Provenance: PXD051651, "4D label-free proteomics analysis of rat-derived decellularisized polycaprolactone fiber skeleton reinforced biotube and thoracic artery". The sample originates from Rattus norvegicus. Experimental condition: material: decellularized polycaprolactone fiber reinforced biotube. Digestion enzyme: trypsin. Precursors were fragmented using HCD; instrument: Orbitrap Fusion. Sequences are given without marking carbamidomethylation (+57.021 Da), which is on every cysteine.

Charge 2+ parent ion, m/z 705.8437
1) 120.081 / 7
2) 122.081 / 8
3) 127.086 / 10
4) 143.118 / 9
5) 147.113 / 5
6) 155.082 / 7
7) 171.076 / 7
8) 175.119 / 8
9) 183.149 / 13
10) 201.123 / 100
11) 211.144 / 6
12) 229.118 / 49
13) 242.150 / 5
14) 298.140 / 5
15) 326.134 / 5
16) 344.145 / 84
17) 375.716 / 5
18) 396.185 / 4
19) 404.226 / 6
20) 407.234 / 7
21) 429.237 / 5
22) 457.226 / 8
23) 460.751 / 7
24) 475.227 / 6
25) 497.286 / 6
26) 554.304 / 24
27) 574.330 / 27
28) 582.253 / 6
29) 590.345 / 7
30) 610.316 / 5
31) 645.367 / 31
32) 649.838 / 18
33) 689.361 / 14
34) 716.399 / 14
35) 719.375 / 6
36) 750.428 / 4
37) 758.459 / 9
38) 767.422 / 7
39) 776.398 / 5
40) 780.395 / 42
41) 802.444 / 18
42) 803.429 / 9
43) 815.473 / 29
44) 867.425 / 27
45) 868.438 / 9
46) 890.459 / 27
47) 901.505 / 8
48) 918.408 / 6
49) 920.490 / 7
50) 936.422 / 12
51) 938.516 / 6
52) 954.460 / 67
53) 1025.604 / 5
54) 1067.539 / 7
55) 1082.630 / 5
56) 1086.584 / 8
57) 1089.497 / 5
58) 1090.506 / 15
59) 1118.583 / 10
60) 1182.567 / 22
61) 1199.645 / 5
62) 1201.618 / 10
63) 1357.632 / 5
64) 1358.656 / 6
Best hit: DIDISSPEFM(+15.99)IK
Estimated confidence: 99%
Next best: -
Elemental formula: C62H99N13O22S
Calculated monoisotopic mass: 1409.6748 Da
Explained intensity: 55%
Source protein: AHNAK nucleoprotein (Ahnak, A0ABK0LFP9)
Protein positions: 208-219
Peak annotations: 120.08 F immonium, 147.11 y1, 201.12 a2, 229.12 b2, 326.13 b3-H2O, 344.15 b3, 407.23 y3, 429.24 a4, 457.23 b4, 554.30 y4, 716.40 y6-CH4SO, 780.40 y6, 803.43 y7-CH4SO, 867.43 y7, 890.46 y8-CH4SO, 954.46 y8, 1067.54 y9, 1182.57 y10